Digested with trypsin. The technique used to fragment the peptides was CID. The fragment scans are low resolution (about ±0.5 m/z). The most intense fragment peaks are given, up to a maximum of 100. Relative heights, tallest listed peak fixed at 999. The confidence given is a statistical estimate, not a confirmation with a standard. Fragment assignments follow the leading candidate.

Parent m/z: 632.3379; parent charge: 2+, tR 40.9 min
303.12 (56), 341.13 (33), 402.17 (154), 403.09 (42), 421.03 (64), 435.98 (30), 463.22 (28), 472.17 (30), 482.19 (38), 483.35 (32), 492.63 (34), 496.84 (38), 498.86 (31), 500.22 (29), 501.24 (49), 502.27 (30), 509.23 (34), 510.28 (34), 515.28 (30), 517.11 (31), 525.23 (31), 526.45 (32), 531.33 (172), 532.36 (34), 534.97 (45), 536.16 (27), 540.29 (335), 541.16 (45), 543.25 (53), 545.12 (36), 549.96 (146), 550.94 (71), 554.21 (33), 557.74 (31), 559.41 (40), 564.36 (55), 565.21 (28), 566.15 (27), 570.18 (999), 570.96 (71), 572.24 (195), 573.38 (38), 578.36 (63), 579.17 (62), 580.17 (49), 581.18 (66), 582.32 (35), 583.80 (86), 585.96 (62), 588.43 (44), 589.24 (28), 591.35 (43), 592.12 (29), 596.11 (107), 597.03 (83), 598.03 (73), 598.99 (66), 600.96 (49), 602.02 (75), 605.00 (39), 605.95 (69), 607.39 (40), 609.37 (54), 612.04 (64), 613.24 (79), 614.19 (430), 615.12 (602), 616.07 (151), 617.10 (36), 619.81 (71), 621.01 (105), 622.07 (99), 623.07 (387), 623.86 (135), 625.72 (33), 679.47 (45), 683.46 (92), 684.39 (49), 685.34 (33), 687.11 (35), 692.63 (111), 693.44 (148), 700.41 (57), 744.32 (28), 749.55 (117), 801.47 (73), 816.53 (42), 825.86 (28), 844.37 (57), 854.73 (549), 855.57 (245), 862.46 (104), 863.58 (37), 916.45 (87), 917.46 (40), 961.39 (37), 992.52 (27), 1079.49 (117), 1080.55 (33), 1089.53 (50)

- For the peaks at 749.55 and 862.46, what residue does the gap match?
  Taking the difference yields 112.91, in agreement with leucine or isoleucine (L/I), residue mass 113.08.

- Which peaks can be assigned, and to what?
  [(623.07, "prec-H2O(2+)"), (540.29, "y9(2+)"), (572.24, "y5"), (531.33, "y9-H2O(2+)"), (402.17, "y3"), (749.55, "b7"), (1079.49, "y9"), (862.46, "b8"), (683.46, "y6-NH3"), (916.45, "y8"), (801.47, "y7"), (700.41, "y6"), (844.37, "b8-H2O"), (303.12, "y2"), (564.36, "b5"), (1089.53, "b10"), (684.39, "y6-NH3+i"), (403.09, "y3+i"), (917.46, "y8+i"), (573.38, "y5+i"), (863.58, "b8+i"), (961.39, "b9"), (1080.55, "y9+i"), (515.28, "y4"), (463.22, "b4")]

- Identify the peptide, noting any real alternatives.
  LAYDTQGIVQR (confidence 0.99)

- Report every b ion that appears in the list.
  b4, b5, b7, b8, b9 and b10.

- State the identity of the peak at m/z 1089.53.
  The m/z 1089.53 peak is b10, meaning the first 10 residues (LAYDTQGIVQ), charge 1+.

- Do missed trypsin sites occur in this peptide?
  None were missed.

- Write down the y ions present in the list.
  y2, y3, y4, y5, y6, y7, y8 and y9.